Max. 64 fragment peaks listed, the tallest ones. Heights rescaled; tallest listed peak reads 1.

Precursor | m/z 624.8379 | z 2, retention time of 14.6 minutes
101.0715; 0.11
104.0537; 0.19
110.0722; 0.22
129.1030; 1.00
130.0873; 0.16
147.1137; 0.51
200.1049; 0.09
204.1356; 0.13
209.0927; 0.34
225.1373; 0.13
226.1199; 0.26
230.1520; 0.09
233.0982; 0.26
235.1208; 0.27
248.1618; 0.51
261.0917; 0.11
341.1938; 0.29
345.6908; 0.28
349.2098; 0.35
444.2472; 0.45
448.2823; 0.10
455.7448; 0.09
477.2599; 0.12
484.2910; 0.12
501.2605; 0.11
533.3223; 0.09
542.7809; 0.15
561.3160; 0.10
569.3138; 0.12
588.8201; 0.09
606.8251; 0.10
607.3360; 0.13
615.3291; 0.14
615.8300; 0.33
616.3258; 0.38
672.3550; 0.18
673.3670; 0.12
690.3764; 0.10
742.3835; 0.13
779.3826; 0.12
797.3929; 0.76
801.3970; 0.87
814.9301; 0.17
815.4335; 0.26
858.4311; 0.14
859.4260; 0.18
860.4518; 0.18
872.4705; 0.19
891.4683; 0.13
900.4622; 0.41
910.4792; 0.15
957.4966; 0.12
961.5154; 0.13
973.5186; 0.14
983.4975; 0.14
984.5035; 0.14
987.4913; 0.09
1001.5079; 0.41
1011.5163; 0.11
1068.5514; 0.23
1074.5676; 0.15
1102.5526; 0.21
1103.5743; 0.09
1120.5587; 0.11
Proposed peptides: {"RDVIMGEVTTK": "99%"}
Modified residues: none | Precursor error: +5.5 ppm | Share of listed intensity explained: 51% | Bonds covered: 7 of 10 | Neutral mass: 1247.661 Da | Order taken from the database: R1-I4
Fragment annotation:
101.0715; 0.11 = ?
104.0537; 0.19 = imm M
110.0722; 0.22 = ?
129.1030; 1.00 = y1-H2O
130.0873; 0.16 = y1-NH3
147.1137; 0.51 = y1
200.1049; 0.09 = ?
204.1356; 0.13 = ?
209.0927; 0.34 = ?
225.1373; 0.13 = ?
226.1199; 0.26 = ?
230.1520; 0.09 = y2-H2O
233.0982; 0.26 = ?
235.1208; 0.27 = ?
248.1618; 0.51 = y2
261.0917; 0.11 = ?
341.1938; 0.29 = ?
345.6908; 0.28 = ?
349.2098; 0.35 = y3
444.2472; 0.45 = ?
448.2823; 0.10 = y4
455.7448; 0.09 = ?
477.2599; 0.12 = ?
484.2910; 0.12 = b4
501.2605; 0.11 = b9(2+)
533.3223; 0.09 = ?
542.7809; 0.15 = b10-H2O(2+)
561.3160; 0.10 = ?
569.3138; 0.12 = ?
588.8201; 0.09 = ?
606.8251; 0.10 = ?
607.3360; 0.13 = ?
615.3291; 0.14 = b5
615.8300; 0.33 = p-H2O(2+)
616.3258; 0.38 = p-NH3(2+)
672.3550; 0.18 = b6
673.3670; 0.12 = ?
690.3764; 0.10 = ?
742.3835; 0.13 = ?
779.3826; 0.12 = ?
797.3929; 0.76 = ?
801.3970; 0.87 = b7
814.9301; 0.17 = ?
815.4335; 0.26 = ?
858.4311; 0.14 = ?
859.4260; 0.18 = ?
860.4518; 0.18 = y8-H2O
872.4705; 0.19 = a8
891.4683; 0.13 = ?
900.4622; 0.41 = b8
910.4792; 0.15 = ?
957.4966; 0.12 = ?
961.5154; 0.13 = ?
973.5186; 0.14 = a9
983.4975; 0.14 = b9-H2O
984.5035; 0.14 = b9-H2O+i
987.4913; 0.09 = ?
1001.5079; 0.41 = b9
1011.5163; 0.11 = ?
1068.5514; 0.23 = ?
1074.5676; 0.15 = y10-H2O
1102.5526; 0.21 = b10
1103.5743; 0.09 = ?
1120.5587; 0.11 = ?

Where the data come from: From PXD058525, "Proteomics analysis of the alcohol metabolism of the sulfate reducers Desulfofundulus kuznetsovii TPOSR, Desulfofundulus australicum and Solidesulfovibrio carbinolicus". Experimental condition: material: cells; genotype: wild type; treatment: electron donor: ethanol; dose: 20 mM; medium: sulfate basal medium with cobalt and vitamin B12; time: mid-exponential phase. Proteolytic enzyme: trypsin. Mass spectrometer: Orbitrap Exploris 480. Fragmentation method: HCD.